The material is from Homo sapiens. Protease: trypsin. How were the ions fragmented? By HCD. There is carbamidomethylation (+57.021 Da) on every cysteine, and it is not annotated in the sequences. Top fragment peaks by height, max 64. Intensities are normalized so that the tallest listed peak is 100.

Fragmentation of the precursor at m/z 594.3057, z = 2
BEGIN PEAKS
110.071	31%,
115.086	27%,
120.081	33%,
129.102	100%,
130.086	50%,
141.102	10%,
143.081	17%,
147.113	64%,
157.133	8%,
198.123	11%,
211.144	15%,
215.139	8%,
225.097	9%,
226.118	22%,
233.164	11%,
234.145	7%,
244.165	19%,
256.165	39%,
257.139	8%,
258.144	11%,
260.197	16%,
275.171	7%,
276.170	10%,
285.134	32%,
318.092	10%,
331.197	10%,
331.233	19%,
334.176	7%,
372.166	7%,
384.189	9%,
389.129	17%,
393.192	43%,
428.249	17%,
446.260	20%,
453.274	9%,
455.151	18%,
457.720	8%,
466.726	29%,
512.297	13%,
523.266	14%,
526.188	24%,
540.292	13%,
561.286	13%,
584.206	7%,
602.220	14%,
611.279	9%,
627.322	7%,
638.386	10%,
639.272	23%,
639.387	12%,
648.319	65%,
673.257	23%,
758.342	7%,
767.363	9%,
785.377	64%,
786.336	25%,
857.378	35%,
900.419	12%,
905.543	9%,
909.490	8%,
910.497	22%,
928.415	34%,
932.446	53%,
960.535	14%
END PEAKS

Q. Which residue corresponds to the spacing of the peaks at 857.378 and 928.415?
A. Gap of 71.037 observed, consistent with residue mass 71.037 for alanine (A).

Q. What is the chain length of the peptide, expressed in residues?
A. 11 residues in total.

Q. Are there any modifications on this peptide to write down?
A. No.

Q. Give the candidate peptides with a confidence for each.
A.
1) AAIFHSDDALK - 0.99

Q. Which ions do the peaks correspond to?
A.
- immonium H, 110.071
- a2, 115.086
- immonium F, 120.081
- y1-H2O, 129.102
- y1-NH3, 130.086
- b2, 143.081
- y1, 147.113
- internal HS, 225.097
- b3, 256.165
- internal FH-CO, 257.139
- y2, 260.197
- internal FH, 285.134
- internal SDD, 318.092
- y3, 331.233
- internal FHS, 372.166
- y7-H2O++, 384.189
- internal SDDA, 389.129
- y7++, 393.192
- y4-H2O, 428.249
- y4, 446.260
- internal HSDD, 455.151
- y8-H2O++, 457.720
- y8++, 466.726
- a5, 512.297
- y9++, 523.266
- b5, 540.292
- y5, 561.286
- b6, 627.322
- y6, 648.319
- y7-H2O, 767.363
- y7, 785.377
- b8, 857.378
- a9, 900.419
- b9, 928.415
- y8, 932.446